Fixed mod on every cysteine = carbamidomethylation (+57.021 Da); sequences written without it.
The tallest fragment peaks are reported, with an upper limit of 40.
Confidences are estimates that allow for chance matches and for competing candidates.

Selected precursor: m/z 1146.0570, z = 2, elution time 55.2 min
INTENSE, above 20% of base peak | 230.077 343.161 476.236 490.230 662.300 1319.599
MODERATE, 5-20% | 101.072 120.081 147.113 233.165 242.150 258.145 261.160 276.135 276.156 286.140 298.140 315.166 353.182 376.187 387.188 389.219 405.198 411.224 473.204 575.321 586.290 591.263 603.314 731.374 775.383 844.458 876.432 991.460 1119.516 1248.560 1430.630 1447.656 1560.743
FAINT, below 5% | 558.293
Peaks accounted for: 147.113 (y1), 276.156 (y2), 405.198 (y3), 476.236 (y4), 591.263 (y5), 662.300 (y6), 775.383 (y7), 876.432 (y8), 991.460 (y9), 1119.516 (y10), 1248.560 (y11), 1319.599 (y12), 1447.656 (y13), 1560.743 (y14), 230.077 (b2), 343.161 (b3), 490.230 (b4), 603.314 (b5), 731.374 (b6), 844.458 (b7), 258.145 (y2-H2O), 387.188 (y3-H2O), 1430.630 (y13-NH3), 473.204 (b4-NH3), 586.290 (b5-NH3), 315.166 (a3), 575.321 (a5), 233.165 (internal IF-CO), 242.150 (internal LQ), 261.160 (internal IF), 376.187 (internal DIF), 389.219 (internal FLQ), 101.072 (Imm-Q), 120.081 (Imm-F)
First choice: NDIFLQLQAEQDTLADAEEK (99%)
Chemical formula: C98H155N25O38
Theoretical neutral mass: 2290.0965 Da
Precursor mass error: +1.3 ppm
Share of listed intensity explained: 94%
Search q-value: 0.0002
Order not fixed by the main ion series: N1-D2

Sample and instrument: Sampled organism(s): Macrostomum lignano. Sample details: strain: DV1; material: tail tissue; extract: deglycosylated. Enzyme: trypsin. Instrument: Q Exactive; fragmentation: HCD.